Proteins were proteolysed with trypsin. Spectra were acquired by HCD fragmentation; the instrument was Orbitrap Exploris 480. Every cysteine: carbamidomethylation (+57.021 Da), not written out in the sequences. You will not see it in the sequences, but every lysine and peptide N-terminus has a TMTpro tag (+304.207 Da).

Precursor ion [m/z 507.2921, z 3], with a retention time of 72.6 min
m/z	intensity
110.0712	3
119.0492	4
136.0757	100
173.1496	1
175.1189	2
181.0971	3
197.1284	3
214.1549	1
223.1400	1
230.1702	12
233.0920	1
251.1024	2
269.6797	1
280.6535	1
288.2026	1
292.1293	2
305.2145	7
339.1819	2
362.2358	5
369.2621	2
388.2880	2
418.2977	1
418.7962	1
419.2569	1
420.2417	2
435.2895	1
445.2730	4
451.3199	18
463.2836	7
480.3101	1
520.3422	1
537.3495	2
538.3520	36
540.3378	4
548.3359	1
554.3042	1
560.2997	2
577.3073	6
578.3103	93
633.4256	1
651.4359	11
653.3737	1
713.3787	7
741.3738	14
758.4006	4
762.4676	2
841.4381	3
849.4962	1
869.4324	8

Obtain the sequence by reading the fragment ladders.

Charge 3+ and m/z 507.2921 put the neutral mass of the precursor at 1518.854 Da.

y fragments, read from the C-terminus, starting with one water and one proton (19.018):
y1 451.3199: +432.3021 = K(+304.21)
y2 538.3520: +87.0321 = S
y3 651.4359: +113.0839 = L/I
Last y ion to MH+: 868.43 = a stretch of undetermined residues

b ions: N-terminus first, starting mass one proton (1.007):
b1 362.2358: +361.2285 = G with the terminal +304.21
b2 463.2836: +101.0478 = T
b3 578.3103: +115.0267 = D
b4 741.3738: +163.0635 = Y
b5 869.4324: +128.0586 = Q
From the end of the b ladder to the whole peptide (MH+, less water): 632.42 = a stretch of undetermined residues

Record: peptide GTDYQLSK, matched; mass 1518.854 Da, calculated. Note that the steps do not separate L from I.

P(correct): 99%
Ion assignments:
  136.0757 imm(Y)
  269.6797 y2^2
  292.1293 YQ internal
  305.2145 whole tag
  362.2358 b1
  435.2895 a2
  445.2730 b2-18
  451.3199 y1
  463.2836 b2
  520.3422 y2-18
  538.3520 y2
  560.2997 b3-18
  578.3103 b3
  633.4256 y3-18
  651.4359 y3
  713.3787 a4
  741.3738 b4
  762.4676 y4-17
  841.4381 a5
  869.4324 b5